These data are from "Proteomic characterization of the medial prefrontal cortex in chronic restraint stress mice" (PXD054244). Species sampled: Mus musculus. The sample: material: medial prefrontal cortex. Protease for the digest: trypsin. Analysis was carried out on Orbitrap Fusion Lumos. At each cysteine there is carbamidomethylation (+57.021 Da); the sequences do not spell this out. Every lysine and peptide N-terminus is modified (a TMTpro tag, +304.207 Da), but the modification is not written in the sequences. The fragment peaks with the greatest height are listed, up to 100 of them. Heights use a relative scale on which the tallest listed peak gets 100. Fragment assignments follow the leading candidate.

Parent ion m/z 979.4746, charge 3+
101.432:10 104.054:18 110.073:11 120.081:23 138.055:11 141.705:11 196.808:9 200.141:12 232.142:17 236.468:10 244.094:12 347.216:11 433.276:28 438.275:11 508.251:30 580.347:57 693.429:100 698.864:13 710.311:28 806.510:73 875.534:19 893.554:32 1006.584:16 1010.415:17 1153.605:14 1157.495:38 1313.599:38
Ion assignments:
  232.14 y2 +GR
  508.25 y4 +FE
  710.31 y6 +SD
  1010.42 y9 +AND
  1157.50 y10 +F
  1313.60 y12 +GV
  433.28 b1 +Q
  580.35 b2 +F
  693.43 b3 +L
  806.51 b4 +I
  893.55 b5 +S
  1153.61 b7 +ME
  875.53 b5-H2O
  1006.58 b6-H2O
  244.09 EN internal
  104.05 immonium M
  120.08 immonium F
First choice: QFLISMENEQVGVFANDSDFEGR - firm, 99%
Mods: only the fixed ones
Elemental formula: C122[13C]7H195N31[15N]2O43S
Monoisotopic mass: 2935.3983 Da
Mass error: +1.3 ppm
Explained intensity: 84%
Bond coverage: 12 of 22
Protein: A-kinase anchor protein 5 (Akap5, D3YVF0)
Residues: 679-701
Order not shown by the fragments: M6-E7, N8-V11, G12-V13, A15-D17, S18-D19, F20-E21, G22-R23